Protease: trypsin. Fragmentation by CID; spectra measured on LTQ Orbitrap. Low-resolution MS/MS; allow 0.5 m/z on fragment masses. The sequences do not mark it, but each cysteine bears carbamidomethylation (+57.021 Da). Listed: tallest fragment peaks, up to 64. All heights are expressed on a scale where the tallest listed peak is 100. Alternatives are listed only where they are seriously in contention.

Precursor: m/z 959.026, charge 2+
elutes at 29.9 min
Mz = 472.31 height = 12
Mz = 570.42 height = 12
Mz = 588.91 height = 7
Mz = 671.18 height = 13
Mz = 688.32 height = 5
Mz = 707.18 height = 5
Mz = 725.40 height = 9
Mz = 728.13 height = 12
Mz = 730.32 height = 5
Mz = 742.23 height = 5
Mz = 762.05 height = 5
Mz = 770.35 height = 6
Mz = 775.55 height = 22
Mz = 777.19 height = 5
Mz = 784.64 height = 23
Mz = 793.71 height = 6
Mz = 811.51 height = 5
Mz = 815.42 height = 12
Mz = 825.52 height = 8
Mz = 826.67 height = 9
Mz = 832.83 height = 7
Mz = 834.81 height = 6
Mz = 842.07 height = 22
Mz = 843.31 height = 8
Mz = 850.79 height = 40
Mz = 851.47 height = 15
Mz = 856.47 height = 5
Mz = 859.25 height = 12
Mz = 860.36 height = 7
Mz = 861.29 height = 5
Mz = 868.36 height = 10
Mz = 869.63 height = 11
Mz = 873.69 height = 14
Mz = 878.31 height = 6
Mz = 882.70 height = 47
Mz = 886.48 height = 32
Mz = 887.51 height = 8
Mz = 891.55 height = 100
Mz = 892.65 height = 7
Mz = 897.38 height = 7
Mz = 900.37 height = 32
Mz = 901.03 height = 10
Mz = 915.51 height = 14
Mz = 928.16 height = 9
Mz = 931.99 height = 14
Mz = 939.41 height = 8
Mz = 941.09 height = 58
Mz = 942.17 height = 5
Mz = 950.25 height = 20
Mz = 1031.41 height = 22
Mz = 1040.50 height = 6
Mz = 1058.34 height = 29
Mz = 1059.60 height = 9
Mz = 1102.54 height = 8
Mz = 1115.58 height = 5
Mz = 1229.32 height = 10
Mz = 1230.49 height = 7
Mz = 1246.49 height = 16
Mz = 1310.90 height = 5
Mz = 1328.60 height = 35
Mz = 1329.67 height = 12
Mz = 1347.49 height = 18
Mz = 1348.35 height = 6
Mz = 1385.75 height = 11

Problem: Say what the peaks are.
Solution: 688.32: y7, 859.25: y9 +GN, 1031.41: y11 +AT, 1102.54: y12 +A, 1246.49: y14 +GS, 1347.49: y15 +T, 570.42: b5, 671.18: b6 +T, 728.13: b7 +G, 815.42: b8 +S, 886.48: b9 +A, 1058.34: b11 +AT, 1115.58: b12 +G, 1328.60: b14 +NV, 1385.75: b15 +G, 850.79: b18^2 +SID, 900.37: b19^2 +V, 868.36: b9-18, 939.41: b10-18, 1040.50: b11-18, 1229.32: b13 or y14-17, 860.36: y9 isotope, 887.51: b9 isotope, 1329.67: b14 isotope, 1348.35: y15 isotope

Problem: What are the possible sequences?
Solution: {"LNKTLTGSAATGNVGSIDVV": 0.99}